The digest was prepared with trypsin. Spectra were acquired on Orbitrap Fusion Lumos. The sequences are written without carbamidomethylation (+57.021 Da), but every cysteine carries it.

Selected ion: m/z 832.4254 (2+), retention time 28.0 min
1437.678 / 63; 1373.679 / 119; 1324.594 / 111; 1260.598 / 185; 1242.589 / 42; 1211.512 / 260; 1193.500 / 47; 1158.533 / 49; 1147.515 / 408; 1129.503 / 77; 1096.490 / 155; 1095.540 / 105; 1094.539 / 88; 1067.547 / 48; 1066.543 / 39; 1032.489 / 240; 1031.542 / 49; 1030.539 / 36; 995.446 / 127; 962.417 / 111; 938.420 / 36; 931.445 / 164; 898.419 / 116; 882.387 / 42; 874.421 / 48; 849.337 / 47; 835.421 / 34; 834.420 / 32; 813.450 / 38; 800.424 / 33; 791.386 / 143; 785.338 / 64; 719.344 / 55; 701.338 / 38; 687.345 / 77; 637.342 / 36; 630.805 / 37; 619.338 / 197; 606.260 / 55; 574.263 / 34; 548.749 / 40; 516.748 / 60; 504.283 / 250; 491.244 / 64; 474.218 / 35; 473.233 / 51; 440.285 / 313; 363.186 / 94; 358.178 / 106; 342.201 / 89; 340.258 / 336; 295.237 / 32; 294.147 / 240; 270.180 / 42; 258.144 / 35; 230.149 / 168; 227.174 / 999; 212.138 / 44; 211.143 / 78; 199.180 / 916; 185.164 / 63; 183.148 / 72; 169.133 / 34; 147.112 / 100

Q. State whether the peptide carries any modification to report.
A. Yes (oxidation on M8).

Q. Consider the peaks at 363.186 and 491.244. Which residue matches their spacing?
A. The separation is 128.058, consistent with glutamine (Q) at residue mass 128.059.

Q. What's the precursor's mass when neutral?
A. 1662.836 Da, found by subtracting 1.00728 from the m/z and multiplying the difference by 2.

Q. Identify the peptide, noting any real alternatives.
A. LILIDTGM[+15.9949]GDKQSEK
Chance of being right: 0.99
Other candidates: n/a

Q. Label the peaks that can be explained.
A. {"147.112": "y(1)+", "199.180": "a(2)+", "227.174": "b(2)+", "258.144": "y(2)-H2O+", "340.258": "b(3)+", "342.201": "int LID", "363.186": "y(3)+", "473.233": "y(4)-H2O+", "474.218": "y(4)-NH3+", "491.244": "y(4)+", "516.748": "y(10)-CH4SO++", "548.749": "y(10)++", "574.263": "y(11)-CH4SO++", "606.260": "y(11)++", "619.338": "y(5)+", "687.345": "y(13)-CH4SO++", "719.344": "y(13)++", "791.386": "y(7)+", "800.424": "p-CH4SO++", "874.421": "y(8)-CH4SO+", "931.445": "y(9)-CH4SO+", "938.420": "y(8)+", "995.446": "y(9)+", "1032.489": "y(10)-CH4SO+", "1096.490": "y(10)+", "1147.515": "y(11)-CH4SO+", "1193.500": "y(11)-H2O+", "1211.512": "y(11)+", "1260.598": "y(12)-CH4SO+", "1324.594": "y(12)+", "1373.679": "y(13)-CH4SO+", "1437.678": "y(13)+"}

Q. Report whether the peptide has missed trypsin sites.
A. 1 missed, following K11.

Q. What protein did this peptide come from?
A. Beta-lactamase domain protein (Fjoh_1187, A5FKP4), residues 54 to 68.

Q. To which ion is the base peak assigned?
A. Peak at m/z 227.174, assigned b(2)+: the first 2 residues (LI), charge 1+.

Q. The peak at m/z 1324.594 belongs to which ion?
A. It is y(12)+ at m/z 1324.594: the last 12 residues (IDTGMGDKQSEK), charge 1+.